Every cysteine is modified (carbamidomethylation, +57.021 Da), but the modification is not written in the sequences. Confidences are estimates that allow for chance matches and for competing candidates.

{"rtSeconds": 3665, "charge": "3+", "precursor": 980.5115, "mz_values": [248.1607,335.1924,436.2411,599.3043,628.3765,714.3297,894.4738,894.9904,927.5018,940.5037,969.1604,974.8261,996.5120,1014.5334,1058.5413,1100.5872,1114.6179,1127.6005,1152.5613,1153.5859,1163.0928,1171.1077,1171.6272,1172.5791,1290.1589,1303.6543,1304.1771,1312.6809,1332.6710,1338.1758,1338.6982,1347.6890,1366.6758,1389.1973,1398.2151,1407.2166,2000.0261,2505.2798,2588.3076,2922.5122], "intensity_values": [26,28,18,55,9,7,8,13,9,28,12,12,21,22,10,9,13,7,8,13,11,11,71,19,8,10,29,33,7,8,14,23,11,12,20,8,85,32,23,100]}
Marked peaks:
| m/z | ion |
|---|---|
| 248.1607 | y2 |
| 335.1924 | y3 |
| 436.2411 | y4 |
| 599.3043 | y5 |
| 714.3297 | y6 |
| 940.5037 | y8 |
| 1152.5613 | y10 |
| 628.3765 | b6 |
| 927.5018 | b9 |
| 1014.5334 | b10 |
| 1127.6005 | b11 |
| 1312.6809 | b13 |
| 894.4738 | b17++ |
| 2000.0261 | b19 |
| 1171.1077 | b22++ |
| 1347.6890 | y12-H2O |
| 996.5120 | b10-H2O |
| 2588.3076 | b24-NH3 |
| 1338.1758 | b25-NH3++ |
| 974.8261 | prec-NH3+++ |
Ranked matches:
#1 RGSTIINNASINAYVGRPDLLDYTSTK (confidence 90%)
Elemental formula: C127H207N37O43
From protein: Oxidoreductase (SMACR_08481, A0A8S8ZJW1)
Residues: 184-210
Order not fixed by the main ion series: R1-I6, N7-A9, N12-A13, Y14-R17, P18-D19, T26-K27

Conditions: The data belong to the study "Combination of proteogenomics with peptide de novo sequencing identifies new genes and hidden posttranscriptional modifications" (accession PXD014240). Derived from Sordaria macrospora. Sample details: strain: R19027 (wild type); genotype: wild type; genome: PRJNA391581; material: mycelium; time: 7 days; medium: BMM liquid medium; method: trypsin digestion, pH 8. The digest was prepared with trypsin.